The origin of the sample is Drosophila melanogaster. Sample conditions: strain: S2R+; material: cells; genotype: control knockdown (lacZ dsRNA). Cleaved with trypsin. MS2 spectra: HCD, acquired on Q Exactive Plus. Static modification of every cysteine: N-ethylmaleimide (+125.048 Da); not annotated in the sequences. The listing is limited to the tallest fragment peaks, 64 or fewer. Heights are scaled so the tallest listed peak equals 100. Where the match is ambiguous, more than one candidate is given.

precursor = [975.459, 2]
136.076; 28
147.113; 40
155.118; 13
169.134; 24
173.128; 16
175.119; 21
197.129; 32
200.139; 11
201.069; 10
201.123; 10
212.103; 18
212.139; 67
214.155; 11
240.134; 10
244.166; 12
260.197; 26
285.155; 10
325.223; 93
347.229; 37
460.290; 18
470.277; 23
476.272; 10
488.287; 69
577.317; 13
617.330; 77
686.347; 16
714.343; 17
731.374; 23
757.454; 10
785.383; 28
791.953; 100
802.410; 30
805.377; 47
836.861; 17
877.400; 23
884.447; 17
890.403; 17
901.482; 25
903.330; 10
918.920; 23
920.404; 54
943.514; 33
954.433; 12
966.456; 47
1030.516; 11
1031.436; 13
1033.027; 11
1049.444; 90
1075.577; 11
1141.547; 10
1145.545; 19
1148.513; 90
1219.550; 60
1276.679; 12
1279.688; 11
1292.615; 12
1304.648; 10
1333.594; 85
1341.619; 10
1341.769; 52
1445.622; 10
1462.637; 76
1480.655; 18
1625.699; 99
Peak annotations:
y1+: 147.113
y2+: 260.197
y3+: 347.229
y4+: 476.272
y5+: 577.317
y6+: 805.377
y7+: 920.404
y8+: 1049.444
y9+: 1148.513
y10+: 1219.550
y11+: 1333.594
y12+: 1462.637
y13+: 1625.699
y14++: 877.400
b2+: 197.129
b3+: 325.223
b4+: 488.287
b5+: 617.330
b6+: 731.374
b7+: 802.410
b8+: 901.482
b9+: 1030.516
b10+: 1145.545
y8-H2O+: 1031.436
y12-NH3+: 1445.622
b4-H2O+: 470.277
b6-NH3+: 714.343
b7-NH3+: 785.383
b8-NH3+: 884.447
b14-H2O++: 836.861
a2+: 169.134
a4+: 460.290
precursor-H2O++: 966.456
internal-SL-CO: 173.128
internal-SL: 201.123
internal-NAV: 285.155
Y immonium: 136.076
Shortlist:
1. [Delta:H(2)C(2)]-LGKYENAVEDCTESLK - more likely than not